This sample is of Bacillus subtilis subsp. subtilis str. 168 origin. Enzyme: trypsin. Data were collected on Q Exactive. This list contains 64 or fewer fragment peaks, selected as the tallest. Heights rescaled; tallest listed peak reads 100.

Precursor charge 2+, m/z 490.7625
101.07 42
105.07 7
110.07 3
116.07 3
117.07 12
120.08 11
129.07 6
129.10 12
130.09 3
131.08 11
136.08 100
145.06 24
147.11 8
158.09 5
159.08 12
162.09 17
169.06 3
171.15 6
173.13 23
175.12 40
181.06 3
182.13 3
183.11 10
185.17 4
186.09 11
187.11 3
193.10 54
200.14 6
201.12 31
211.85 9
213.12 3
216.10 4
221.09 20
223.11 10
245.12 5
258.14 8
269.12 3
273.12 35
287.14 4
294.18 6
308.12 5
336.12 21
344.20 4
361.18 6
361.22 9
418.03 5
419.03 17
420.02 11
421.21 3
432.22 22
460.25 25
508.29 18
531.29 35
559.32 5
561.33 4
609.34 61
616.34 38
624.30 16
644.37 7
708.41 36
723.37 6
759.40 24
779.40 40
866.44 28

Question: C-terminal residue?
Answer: Arginine, symbol R.

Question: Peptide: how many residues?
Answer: 9 residues in total.

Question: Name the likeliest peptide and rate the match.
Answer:
1. SGQVTFSVR | 99%

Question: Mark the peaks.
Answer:
101.07  Imm-Q
117.07  a2
120.08  Imm-F
145.06  b2
158.09  y1-17
175.12  y1
245.12  a3
273.12  b3
344.20  y3-17
361.22  y3
508.29  y4
609.34  y5
708.41  y6

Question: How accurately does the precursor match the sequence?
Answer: The m/z should be 490.7616 in theory, so the error is +1.8 ppm.